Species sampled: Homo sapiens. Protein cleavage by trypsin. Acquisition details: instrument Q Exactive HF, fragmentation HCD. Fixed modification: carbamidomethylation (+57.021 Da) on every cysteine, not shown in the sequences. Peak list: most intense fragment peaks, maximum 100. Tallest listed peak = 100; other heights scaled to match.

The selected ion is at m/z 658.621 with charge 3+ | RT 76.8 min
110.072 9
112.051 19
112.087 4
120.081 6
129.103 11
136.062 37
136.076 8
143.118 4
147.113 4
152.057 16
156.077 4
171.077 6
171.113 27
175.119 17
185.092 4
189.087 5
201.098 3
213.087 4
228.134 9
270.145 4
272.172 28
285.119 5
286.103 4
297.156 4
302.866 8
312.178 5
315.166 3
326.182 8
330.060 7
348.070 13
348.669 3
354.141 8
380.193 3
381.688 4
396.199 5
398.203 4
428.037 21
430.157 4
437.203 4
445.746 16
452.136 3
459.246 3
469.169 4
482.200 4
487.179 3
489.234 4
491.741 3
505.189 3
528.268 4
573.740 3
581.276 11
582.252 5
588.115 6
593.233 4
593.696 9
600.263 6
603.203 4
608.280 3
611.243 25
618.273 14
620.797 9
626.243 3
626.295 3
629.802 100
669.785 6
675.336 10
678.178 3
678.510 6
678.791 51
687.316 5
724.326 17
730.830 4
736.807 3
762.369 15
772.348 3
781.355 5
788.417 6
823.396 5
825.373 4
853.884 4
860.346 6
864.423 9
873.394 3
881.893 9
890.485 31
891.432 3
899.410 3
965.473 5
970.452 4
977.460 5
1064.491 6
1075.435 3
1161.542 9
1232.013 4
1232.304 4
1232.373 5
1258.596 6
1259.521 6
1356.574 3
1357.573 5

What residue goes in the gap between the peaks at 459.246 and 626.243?
The interval measures 166.997 and matches serine (S) with phosphorylation, residue mass 166.998.

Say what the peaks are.
175.12: y1, 312.18: y2, 459.25: y3, 626.24: y4, 860.35: y6, 1075.44: y8, 1259.52: y10, 1356.57: y11, 678.79: y11(2+), 171.11: b2, 228.13: b3, 315.17: b4, 618.27: b7, 899.41: b10, 528.27: y4-H3PO4, 675.34: y5-H3PO4, 762.37: y6-H3PO4, 381.69: y6-H3PO4(2+), 977.46: y8-H3PO4, 489.23: y8-H3PO4(2+), 1064.49: y9-H3PO4, 1161.54: y10-H3PO4, 581.28: y10-H3PO4(2+), 1258.60: y11-H3PO4, 629.80: y11-H3PO4(2+), 669.79: y11-H2O(2+), 687.32: y12-H3PO4(2+), 730.83: y13-H3PO4(2+), 781.36: y14-H3PO4(2+), 881.89: y17-H3PO4(2+), 297.16: b4-H2O, 398.20: b5-H2O, 600.26: b7-H2O, 143.12: a2, 171.08: internal ST-H2O, 185.09: internal PS, 189.09: internal ST, 213.09: internal DP, 452.14: internal S(+79.97)FH, 110.07: imm(H), 112.09: imm(R-NH3), 120.08: imm(F), 1357.57: y11+i

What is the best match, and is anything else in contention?
LGGSTSDPPSSQSFS(+79.97)FHR
Estimated confidence: high

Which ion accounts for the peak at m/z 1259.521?
The ion y10 accounts for m/z 1259.521: the last 10 residues (PSSQSFSFHR), charge 1+.

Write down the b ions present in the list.
b2, b3, b4, b7 and b10.

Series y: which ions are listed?
y1, y2, y3, y4, y6, y8, y10 and y11.

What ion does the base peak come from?
Peak m/z 629.802 -> y11-H3PO4(2+): the last 11 residues (PPSSQSFSFHR), charge 2+ after loss of phosphoric acid.